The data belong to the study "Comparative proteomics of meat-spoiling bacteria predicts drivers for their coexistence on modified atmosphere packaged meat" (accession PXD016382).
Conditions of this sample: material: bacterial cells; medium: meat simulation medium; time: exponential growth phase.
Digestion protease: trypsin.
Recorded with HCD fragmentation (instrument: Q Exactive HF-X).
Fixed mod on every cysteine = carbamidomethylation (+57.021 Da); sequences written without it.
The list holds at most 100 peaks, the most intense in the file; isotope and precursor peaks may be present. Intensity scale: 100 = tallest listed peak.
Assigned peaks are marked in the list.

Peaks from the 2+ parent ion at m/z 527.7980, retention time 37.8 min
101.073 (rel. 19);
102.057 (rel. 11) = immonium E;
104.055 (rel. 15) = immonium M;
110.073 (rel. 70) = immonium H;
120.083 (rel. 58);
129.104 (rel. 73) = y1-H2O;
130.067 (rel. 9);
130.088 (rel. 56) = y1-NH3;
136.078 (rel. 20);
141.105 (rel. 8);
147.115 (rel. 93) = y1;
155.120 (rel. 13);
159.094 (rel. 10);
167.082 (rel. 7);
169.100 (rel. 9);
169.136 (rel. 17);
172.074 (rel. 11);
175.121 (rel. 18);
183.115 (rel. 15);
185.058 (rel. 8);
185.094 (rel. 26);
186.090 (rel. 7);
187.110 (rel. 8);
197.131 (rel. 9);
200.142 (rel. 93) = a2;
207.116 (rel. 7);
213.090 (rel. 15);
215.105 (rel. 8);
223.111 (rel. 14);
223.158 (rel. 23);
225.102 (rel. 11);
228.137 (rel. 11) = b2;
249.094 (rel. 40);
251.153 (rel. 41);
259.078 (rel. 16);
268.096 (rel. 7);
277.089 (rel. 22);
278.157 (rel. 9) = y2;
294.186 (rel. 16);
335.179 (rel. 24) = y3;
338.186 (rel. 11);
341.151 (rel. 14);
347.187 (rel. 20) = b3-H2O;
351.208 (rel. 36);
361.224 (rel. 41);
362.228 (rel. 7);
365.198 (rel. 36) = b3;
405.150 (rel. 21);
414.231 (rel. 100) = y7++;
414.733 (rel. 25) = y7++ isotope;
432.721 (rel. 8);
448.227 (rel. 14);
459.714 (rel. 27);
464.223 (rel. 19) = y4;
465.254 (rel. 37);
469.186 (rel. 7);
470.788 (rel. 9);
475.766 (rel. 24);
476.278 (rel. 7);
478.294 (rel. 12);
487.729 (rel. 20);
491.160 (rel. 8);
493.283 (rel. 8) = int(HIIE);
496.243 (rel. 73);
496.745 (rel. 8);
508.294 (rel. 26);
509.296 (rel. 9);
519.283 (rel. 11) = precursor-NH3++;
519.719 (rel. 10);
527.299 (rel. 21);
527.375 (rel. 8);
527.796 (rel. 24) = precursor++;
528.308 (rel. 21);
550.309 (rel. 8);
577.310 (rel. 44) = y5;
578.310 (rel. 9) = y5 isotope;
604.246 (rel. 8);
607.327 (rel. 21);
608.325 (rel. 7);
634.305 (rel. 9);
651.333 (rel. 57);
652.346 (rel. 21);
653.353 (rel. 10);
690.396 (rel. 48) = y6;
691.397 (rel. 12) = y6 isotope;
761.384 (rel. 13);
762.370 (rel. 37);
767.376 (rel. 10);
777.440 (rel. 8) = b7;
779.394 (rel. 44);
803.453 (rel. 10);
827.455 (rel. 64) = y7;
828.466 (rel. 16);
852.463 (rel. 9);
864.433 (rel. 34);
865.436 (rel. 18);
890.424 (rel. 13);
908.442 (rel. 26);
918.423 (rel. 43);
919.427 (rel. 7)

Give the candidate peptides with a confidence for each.
NIHIIEGMK
Confidence: secure
Likely interfering peptide: M(ox)EQWNGFK (2+, m/z 528.24): 277.089 = b2 | 294.186 = y2 | 351.208 = y3 | 405.150 = b3 | 465.254 = y4 | 651.333 = y5 | 779.394 = y6 | 908.442 = y7